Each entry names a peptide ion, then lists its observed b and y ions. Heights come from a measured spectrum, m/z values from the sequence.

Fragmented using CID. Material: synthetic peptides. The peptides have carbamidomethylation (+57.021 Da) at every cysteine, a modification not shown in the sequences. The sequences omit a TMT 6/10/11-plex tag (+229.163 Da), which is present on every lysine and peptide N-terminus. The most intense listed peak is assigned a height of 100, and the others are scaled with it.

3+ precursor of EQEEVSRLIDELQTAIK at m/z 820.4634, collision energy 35
331.226 2.0 [y4^2+]
359.213 3.0 [b1]
376.276 10.0 [y1]
487.271 2.0 [b2]
489.360 10.0 [y2]
544.283 3.0 [b7^2+]
560.397 8.0 [y3]
600.825 3.0 [b8^2+]
616.314 4.0 [b3]
657.367 6.0 [b9^2+]
661.445 11.0 [y4]
714.880 100.0 [b10^2+]
745.357 8.0 [b4]
764.967 3.0 [y11^2+]
779.402 17.0 [b11^2+]
789.503 7.0 [y5]
808.483 2.0 [y12^2+]
835.944 6.0 [b12^2+]
844.425 4.0 [b5]
858.017 8.0 [y13^2+]
899.973 15.0 [b13^2+]
902.587 6.0 [y6]
922.538 6.0 [y14^2+]
931.457 1.0 [b6]
950.497 6.0 [b14^2+]
986.015 14.0 [b15^2+]
987.059 5.0 [y15^2+]
1031.630 30.0 [y7]
1042.557 7.0 [b16^2+]
1051.089 5.0 [y16^2+]
1146.657 3.0 [y8]
1428.753 2.0 [b10]

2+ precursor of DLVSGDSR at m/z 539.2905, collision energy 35
175.119 3.0 [y1]
262.151 75.0 [y2]
345.197 6.0 [b1]
458.281 4.0 [b2]
521.231 3.0 [y5]
557.350 6.0 [b3]
644.382 2.0 [b4]
701.403 2.0 [b5]
733.384 4.0 [y7]
816.430 100.0 [b6]
903.462 2.0 [b7]

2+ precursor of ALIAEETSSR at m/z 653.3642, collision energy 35
262.151 4.0 [y2]
301.207 59.0 [b1]
349.183 5.0 [y3]
414.291 80.0 [b2]
450.231 83.0 [y4]
527.375 77.0 [b3]
579.273 72.0 [y5]
598.413 50.0 [b4]
708.316 19.0 [y6]
727.455 100.0 [b5]
779.353 91.0 [y7]
856.498 98.0 [b6]
892.437 71.0 [y8]
957.545 28.0 [b7]
1005.521 68.0 [y9]
1044.578 10.0 [b8]
1131.609 9.0 [b9]

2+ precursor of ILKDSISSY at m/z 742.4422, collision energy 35
343.254 9.0 [b1]
456.338 4.0 [b2]
464.815 100.0 [b4^2+]
508.331 29.0 [b5^2+]
556.261 5.0 [y5]
564.873 29.0 [b6^2+]
608.389 29.0 [b7^2+]
651.905 25.0 [b8^2+]
813.596 2.0 [b3]
928.623 4.0 [b4]
1015.655 2.0 [b5]
1028.546 6.0 [y7]
1128.739 3.0 [b6]
1141.630 15.0 [y8]